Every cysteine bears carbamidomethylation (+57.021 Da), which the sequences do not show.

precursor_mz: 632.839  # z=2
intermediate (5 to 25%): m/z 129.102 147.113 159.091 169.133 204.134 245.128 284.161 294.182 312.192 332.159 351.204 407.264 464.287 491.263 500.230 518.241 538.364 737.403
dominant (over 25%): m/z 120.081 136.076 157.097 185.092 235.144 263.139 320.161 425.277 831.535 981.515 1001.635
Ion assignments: 147.113 [y1 +K], 204.134 [y2 +G], 351.204 [y3 +F], 464.287 [y4 +I], 737.403 [y6 +SW], 981.515 [y8 +PF], 491.263 [y8²⁺], 185.092 [b2 +SP], 284.161 [b3 +V], 129.102 [y1-H2O], 157.097 [a2], 294.182 [internal PVP], 332.159 [internal PFS], 518.241 [internal PFSW], 120.081 [F immonium], 159.091 [W immonium]
Suggested sequence: SPVPFSWIFGK
Confidence in the match: very strong, 99%
Mods: none; Monoisotopic mass: 1263.6652 Da; Matched intensity: 44%; Bonds covered: 7 of 10; Organism: Solanum lycopersicum; Neutral mass: 1263.663 Da; Order taken from the database: S1-P2, P4-F5, S6-W7

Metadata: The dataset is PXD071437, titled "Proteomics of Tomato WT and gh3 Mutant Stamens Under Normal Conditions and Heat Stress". Organism(s): Solanum lycopersicum. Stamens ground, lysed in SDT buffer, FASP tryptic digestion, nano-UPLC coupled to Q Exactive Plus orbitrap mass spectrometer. The sample: strain: Micro-Tom; material: stamens from 10 mm floral buds. Proteolysis was carried out with trypsin.